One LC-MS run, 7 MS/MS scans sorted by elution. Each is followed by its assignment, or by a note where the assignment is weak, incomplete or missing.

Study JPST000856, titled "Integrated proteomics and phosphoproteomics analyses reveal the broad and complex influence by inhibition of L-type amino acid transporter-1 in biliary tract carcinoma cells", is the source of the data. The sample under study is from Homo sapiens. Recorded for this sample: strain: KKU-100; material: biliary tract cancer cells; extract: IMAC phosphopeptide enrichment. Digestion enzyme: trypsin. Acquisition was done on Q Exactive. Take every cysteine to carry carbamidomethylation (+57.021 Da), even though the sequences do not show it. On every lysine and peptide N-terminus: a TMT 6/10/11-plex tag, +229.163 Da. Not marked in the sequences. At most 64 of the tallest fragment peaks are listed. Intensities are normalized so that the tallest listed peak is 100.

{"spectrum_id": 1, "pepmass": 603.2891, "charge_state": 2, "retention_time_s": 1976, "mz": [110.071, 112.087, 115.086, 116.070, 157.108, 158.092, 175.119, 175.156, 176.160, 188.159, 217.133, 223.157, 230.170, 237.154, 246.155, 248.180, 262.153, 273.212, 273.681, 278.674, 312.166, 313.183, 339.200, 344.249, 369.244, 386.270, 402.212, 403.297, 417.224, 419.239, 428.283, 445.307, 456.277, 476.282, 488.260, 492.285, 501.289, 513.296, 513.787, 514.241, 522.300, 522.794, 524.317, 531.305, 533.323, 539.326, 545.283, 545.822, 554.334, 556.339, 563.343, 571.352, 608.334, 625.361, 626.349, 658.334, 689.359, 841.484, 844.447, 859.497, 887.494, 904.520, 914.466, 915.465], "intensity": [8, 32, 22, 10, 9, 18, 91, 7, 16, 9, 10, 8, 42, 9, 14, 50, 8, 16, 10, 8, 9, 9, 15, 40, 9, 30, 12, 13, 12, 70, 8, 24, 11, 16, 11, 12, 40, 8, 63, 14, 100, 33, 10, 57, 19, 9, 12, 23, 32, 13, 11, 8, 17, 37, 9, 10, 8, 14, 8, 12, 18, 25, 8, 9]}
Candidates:
1. RSM[+15.9949]S[+79.9663]PFR (good, 95%)
Assigned peaks:
y1: 175.119
y3: 419.239
whole tag: 230.170
imm. R-NH3: 112.087
b1: 386.270
a2: 445.307
y1-NH3: 158.092
b3-CH4SO: 556.339
y3-NH3: 402.212
b2-NH3: 456.277
y4-H3PO4: 488.260
y1-H2O: 157.108
b4-H3PO4: 689.359

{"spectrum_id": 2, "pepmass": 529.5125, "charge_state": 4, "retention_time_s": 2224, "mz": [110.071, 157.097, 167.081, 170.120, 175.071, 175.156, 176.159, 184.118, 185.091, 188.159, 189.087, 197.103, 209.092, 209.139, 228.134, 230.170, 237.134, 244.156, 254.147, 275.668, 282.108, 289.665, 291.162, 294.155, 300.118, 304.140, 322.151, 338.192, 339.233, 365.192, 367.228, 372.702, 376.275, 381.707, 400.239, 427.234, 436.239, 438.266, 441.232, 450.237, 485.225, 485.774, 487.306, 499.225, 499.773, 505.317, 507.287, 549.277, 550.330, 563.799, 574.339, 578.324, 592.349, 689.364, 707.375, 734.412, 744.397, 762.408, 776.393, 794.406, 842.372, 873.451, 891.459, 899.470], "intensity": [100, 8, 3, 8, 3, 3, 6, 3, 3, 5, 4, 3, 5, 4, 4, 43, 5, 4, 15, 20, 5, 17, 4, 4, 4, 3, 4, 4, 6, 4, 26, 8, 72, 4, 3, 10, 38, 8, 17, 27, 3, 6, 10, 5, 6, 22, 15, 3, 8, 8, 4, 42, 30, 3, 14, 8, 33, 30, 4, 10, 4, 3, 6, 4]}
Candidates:
1. HAS[+79.9663]APSHVQPSDSEK (firm, 99%)
Assigned peaks:
imm. H: 110.071
y1: 376.275
whole tag: 230.170
b4-H3PO4: 578.324
b6-H3PO4: 762.408
y3: 592.349
b7-H3PO4++: 450.237
b1: 367.228
y2: 505.317
b4-H3PO4++: 289.665
b3-H3PO4: 507.287
b3-H3PO4++: 254.147
y4: 707.375
y2-H2O: 487.306
y5: 794.406
internal PS-CO: 157.097
b9-H3PO4++: 563.799
b2: 438.266
a1: 339.233
b8-H3PO4++: 499.773
y6: 891.459
internal PSD-H2O: 282.108
b7++: 499.225
internal HV: 237.134
internal PSD: 300.118
b6-H3PO4++: 381.707
y2-H2O++: 244.156
internal PSH: 322.151
b7-H3PO4: 899.470
b6-H2O: 842.372
y5-H2O: 776.393
internal HV-CO: 209.139
y3-H2O: 574.339
internal VQ: 228.134
internal HVQ: 365.192
b5-H3PO4++: 338.192
b1++: 184.118
internal PS-H2O: 167.081
internal PS: 185.091
y6-H2O: 873.451
internal PSH-H2O: 304.140
internal PSHVQ: 549.277
y4-H2O: 689.364

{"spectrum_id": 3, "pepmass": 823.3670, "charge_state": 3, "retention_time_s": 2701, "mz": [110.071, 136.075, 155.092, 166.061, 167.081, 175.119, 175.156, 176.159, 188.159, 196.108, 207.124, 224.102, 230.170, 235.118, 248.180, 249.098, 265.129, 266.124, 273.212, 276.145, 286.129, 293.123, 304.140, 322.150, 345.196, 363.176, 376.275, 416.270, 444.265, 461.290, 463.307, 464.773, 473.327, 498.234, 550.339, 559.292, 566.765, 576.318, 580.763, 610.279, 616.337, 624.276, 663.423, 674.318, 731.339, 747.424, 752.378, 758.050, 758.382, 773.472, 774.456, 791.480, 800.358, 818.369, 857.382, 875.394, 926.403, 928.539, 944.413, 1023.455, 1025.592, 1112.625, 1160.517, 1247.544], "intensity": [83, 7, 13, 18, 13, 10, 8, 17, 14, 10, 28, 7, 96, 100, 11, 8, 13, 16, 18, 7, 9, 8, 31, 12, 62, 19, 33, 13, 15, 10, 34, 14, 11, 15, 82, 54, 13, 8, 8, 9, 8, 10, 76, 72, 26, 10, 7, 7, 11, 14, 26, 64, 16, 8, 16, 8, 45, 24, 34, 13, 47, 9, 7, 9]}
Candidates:
1. DVDDGSGS[+79.9663]PHS[+79.9663]PHQLSSK (firm, 99%)
Assigned peaks:
internal PH: 235.118
whole tag: 230.170
imm. H: 110.071
y3: 550.339
y4: 663.423
b4: 674.318
y5: 791.480
b1: 345.196
b3: 559.292
y7: 1025.592
b8-H3PO4: 944.413
y2: 463.307
y1: 376.275
internal PH-CO: 207.124
y5-NH3: 774.456
b5: 731.339
y6: 928.539
internal PHQ: 363.176
b6-H2O: 800.358
internal HQ: 266.124
b7-H2O: 857.382
b2: 444.265
y6++: 464.773
y5-H2O: 773.472
a2: 416.270
b6: 818.369
y9-H3PO4++: 616.337
b7: 875.394

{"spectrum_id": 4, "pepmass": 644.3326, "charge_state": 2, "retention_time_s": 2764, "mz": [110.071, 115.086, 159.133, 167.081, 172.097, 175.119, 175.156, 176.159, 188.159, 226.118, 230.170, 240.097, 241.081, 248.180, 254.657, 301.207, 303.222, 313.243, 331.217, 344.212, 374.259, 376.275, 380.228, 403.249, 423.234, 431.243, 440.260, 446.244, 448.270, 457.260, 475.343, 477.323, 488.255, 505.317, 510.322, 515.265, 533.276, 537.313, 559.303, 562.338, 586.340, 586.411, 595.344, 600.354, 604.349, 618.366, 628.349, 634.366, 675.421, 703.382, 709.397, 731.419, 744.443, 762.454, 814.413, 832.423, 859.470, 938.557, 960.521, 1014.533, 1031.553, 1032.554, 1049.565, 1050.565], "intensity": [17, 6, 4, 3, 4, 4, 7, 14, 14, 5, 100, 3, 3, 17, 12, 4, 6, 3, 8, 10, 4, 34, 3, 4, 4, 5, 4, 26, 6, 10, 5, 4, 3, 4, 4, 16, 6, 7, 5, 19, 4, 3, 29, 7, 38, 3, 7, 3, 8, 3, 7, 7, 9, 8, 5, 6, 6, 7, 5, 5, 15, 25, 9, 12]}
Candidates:
1. TDS[+79.9663]IGEK (firm, 99%)
Assigned peaks:
whole tag: 230.170
y1: 376.275
prec-H3PO4++: 595.344
b2: 446.244
y3: 562.338
b3-H3PO4: 515.265
y5-H3PO4: 744.443
b1: 331.217
y4: 675.421
b4-H3PO4: 628.349
a1: 303.222
y6-H3PO4: 859.470
b6-H3PO4: 814.413
y2: 505.317

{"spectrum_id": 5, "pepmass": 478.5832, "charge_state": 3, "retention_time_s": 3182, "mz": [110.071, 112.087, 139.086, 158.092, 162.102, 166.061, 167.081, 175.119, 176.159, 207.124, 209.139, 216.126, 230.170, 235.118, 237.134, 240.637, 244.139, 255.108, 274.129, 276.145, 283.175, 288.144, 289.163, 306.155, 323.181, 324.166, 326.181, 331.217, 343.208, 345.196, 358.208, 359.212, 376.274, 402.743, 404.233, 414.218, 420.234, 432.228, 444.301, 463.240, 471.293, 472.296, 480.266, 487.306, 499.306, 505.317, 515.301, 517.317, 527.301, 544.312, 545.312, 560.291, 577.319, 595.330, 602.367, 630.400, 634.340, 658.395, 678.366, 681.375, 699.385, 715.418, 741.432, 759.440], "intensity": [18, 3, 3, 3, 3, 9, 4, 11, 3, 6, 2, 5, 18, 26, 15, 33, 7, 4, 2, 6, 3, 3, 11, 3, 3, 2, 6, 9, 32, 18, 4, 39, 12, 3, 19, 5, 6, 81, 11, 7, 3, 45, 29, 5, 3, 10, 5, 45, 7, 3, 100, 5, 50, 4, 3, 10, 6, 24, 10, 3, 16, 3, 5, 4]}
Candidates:
1. DSLITPHVS[+79.9663]R (firm, 99%)
Assigned peaks:
b3: 545.312
b2: 432.228
y5-H3PO4: 577.319
a3: 517.317
y4-H3PO4++: 240.637
y3-H3PO4: 343.208
y4-H3PO4: 480.266
internal PH: 235.118
b4: 658.395
a2: 404.233
b1: 345.196
whole tag: 230.170
imm. H: 110.071
internal HV: 237.134
y5-H3PO4++: 289.163
y1: 175.119
a4: 630.400
y6-H3PO4: 678.366
b3-H2O: 527.301
y2-H3PO4: 244.139
internal PH-CO: 207.124
b5-H2O: 741.432
b2-H2O: 414.218
b5: 759.440
imm. R-NH3: 112.087
y1-NH3: 158.092
internal HV-CO: 209.139

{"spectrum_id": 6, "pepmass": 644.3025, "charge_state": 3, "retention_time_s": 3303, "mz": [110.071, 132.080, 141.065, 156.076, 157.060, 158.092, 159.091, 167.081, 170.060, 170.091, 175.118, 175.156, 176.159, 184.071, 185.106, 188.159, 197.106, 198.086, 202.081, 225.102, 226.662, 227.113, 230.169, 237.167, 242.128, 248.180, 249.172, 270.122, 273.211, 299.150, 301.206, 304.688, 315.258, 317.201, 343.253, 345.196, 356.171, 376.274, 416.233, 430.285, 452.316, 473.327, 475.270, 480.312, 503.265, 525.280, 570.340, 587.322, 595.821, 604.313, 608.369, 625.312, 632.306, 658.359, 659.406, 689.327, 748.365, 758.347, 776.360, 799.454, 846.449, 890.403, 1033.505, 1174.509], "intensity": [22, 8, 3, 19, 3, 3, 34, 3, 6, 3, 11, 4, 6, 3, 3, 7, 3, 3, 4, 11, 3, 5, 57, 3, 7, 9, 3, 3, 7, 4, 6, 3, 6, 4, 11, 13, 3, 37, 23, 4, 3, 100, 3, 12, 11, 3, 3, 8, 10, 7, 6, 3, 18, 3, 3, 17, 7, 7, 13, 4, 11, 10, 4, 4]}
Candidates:
1. ADSEGSNSGGT[+79.9663]WPK (fair, 70%)
2. ADSEGSNS[+79.9663]GGTWPK (speculative, 30%)
Assigned peaks for the first candidate:
y2: 473.327
whole tag: 230.169
y1: 376.274
imm. W: 159.091
b2: 416.233
b4: 632.306
b5: 689.327
b6: 776.360
b3: 503.265
b7: 890.403
a4: 604.313
a6: 748.365
a1: 273.211
b1: 301.206
b11-H3PO4: 1174.509
internal SN: 202.081
a3: 475.270
y3: 659.406
internal SN-H2O: 184.071
y2++: 237.167

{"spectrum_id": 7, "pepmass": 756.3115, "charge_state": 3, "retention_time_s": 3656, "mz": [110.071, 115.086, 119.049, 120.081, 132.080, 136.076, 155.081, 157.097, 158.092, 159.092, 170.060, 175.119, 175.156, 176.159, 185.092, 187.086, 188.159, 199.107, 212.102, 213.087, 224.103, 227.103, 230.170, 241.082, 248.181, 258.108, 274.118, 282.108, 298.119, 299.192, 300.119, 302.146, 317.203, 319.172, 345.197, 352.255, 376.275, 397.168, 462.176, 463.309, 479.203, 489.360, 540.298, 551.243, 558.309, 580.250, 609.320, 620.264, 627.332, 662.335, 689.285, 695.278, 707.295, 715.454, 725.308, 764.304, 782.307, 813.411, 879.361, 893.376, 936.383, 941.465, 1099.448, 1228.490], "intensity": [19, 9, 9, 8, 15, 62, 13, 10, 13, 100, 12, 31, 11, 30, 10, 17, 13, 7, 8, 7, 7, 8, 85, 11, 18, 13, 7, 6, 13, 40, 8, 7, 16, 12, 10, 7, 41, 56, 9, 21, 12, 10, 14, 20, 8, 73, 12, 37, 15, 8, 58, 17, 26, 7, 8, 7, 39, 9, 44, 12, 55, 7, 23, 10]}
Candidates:
1. S[+79.9663]PGSSWQEYGPSDTCGSR (firm, 98%)
Assigned peaks:
imm. W: 159.092
whole tag: 230.170
y5: 580.250
imm. Y: 136.076
b1: 397.168
y9: 936.383
y8: 879.361
y7: 782.307
b4-H2O: 620.264
y1: 175.119
b5-H2O: 707.295
y10: 1099.448
b3: 551.243
y6: 695.278
b5-H3PO4: 627.332
b4-H3PO4: 540.298
y1-NH3: 158.092
internal QE: 258.108
internal PG: 155.081
b6-H2O: 893.376
y3: 319.172
y4: 479.203
y11: 1228.490
internal PS: 185.092
internal PS-CO: 157.097
y4-NH3: 462.176
b6-H3PO4: 813.411
internal PSD: 300.119
b5: 725.308
b7-H3PO4: 941.465
y7-H2O: 764.304
y3-NH3: 302.146
internal SW: 274.118
internal PSD-H2O: 282.108